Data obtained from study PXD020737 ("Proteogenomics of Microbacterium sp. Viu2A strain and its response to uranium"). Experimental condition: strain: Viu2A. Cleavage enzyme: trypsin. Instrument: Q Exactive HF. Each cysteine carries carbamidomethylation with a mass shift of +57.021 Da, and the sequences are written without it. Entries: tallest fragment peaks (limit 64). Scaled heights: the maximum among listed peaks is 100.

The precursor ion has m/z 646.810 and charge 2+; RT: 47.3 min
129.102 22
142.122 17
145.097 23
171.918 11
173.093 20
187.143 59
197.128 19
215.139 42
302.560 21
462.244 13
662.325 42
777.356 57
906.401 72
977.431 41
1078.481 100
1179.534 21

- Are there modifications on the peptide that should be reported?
  No reportable modification.

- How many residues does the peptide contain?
  Residue count: 11.

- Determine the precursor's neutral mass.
  1291.605 Da. Working: subtract the proton mass 1.00728 from the m/z, then multiply by 2.

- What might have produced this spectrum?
  ITTAEDAEWTR 99%

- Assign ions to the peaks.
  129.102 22 ?
142.122 17 ?
145.097 23 internal TA-CO
171.918 11 ?
173.093 20 internal TA
187.143 59 a2
197.128 19 b2-H2O
215.139 42 b2
302.560 21 ?
462.244 13 y3
662.325 42 y5
777.356 57 y6
906.401 72 y7
977.431 41 y8
1078.481 100 y9
1179.534 21 y10

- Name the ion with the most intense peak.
  m/z 1078.481 is assigned as y9, that is, the last 9 residues (TAEDAEWTR), charge 1+.